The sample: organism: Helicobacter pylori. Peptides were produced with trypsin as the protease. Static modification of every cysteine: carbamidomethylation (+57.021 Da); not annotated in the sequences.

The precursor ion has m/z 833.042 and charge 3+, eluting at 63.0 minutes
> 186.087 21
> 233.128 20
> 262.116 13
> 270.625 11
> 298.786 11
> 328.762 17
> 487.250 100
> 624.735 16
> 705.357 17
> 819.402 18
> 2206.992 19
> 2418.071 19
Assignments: 487.250 is y4, 705.357 is y6 +AF, 819.402 is y7 +N, 186.087 is b2 +AN, 262.116 is internal NF
Peptide matches:
  ANFTGTFLPYSCGDFNAFPNEK (0.60)
Observed mass: 2496.104 Da